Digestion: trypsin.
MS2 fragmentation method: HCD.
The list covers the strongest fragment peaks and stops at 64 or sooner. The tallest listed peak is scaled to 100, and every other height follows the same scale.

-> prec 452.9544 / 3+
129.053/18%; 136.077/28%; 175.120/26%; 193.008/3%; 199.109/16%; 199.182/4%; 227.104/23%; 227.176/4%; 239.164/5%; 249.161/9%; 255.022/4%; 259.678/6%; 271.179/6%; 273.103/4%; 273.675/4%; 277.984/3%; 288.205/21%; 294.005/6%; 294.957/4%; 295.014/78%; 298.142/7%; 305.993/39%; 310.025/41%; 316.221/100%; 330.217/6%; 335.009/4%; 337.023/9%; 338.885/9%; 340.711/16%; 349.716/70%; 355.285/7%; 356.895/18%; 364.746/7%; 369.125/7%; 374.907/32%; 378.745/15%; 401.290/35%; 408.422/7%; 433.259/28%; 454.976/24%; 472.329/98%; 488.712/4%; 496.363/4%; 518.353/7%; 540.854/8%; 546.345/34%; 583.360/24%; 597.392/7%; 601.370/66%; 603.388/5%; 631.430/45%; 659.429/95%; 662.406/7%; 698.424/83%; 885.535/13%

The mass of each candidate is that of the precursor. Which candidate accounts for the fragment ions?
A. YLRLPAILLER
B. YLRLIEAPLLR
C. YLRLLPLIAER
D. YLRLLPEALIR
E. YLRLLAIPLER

Option D: YLRLLPEALIR. Matches among the b and y ions: 6 for A, 12 for B, 12 for C, 16 for D and 10 for E.

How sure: confident, 99%
Fragment annotation: {"472.329": "y4", "659.429": "b5", "698.424": "y6", "349.716": "y6++", "601.370": "y5", "631.430": "a5", "401.290": "y3", "546.345": "b4", "433.259": "b3", "136.077": "immonium Y", "175.120": "y1", "583.360": "y5-H2O", "227.104": "internal PE", "288.205": "y2", "340.711": "y6-H2O++", "199.109": "internal PE-CO", "378.745": "b6++", "885.535": "b7", "249.161": "a2", "540.854": "y9++", "298.142": "internal PEA", "597.392": "y10++", "330.217": "b5++", "271.179": "y2-NH3", "273.675": "b4++", "227.176": "internal LL", "496.363": "internal LRLL", "199.182": "internal LL-CO"}